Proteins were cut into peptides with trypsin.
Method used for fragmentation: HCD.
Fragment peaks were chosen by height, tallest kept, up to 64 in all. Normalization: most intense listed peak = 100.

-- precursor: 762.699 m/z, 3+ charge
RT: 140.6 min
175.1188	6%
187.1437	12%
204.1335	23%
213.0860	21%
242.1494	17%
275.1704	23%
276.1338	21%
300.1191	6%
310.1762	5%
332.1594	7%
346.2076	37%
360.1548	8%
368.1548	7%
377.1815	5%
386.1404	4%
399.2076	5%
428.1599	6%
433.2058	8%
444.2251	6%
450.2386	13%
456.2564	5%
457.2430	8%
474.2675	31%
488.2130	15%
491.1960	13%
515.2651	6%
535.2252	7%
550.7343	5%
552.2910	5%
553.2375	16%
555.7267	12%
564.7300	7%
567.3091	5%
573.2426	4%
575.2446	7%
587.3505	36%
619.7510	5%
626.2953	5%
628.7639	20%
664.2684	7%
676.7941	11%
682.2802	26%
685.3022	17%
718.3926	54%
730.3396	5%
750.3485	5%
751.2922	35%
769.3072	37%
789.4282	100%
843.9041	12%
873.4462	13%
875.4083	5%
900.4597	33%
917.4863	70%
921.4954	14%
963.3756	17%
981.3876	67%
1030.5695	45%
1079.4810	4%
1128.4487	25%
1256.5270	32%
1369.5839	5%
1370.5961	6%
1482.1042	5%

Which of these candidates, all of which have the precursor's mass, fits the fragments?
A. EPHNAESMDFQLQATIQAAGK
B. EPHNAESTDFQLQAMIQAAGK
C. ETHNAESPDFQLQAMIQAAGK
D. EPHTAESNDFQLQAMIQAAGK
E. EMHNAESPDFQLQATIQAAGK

C, that is, ETHNAESPDFQLQAMIQAAGK. Series b and y, matched ions: 5 for A, 17 for B, 21 for C, 17 for D and 5 for E.

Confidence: very high, 99%
Peak annotations:
y2: 204.13
b2-H2O: 213.09
int. QL: 242.15
y3: 275.17
int. FQ: 276.13
int. SPD: 300.12
y4: 346.21
int. PDF: 360.15
b3: 368.15
int. LQAM: 444.23
y5-NH3: 457.24
y5: 474.27
int. PDFQ: 488.21
b9(2+): 491.20
b5-H2O: 535.23
b5: 553.24
b10-H2O(2+): 555.73
b10(2+): 564.73
y6: 587.35
b11-H2O(2+): 619.75
b11(2+): 628.76
b6-H2O: 664.27
b12-NH3(2+): 676.79
b6: 682.28
b12(2+): 685.30
y7: 718.39
b7-H2O: 751.29
b7: 769.31
y8: 789.43
y9-NH3: 900.46
y9: 917.49
b9-H2O: 963.38
b9: 981.39
y10: 1030.57
b10: 1128.45
b11: 1256.53
b12: 1369.58
b12 M+1: 1370.60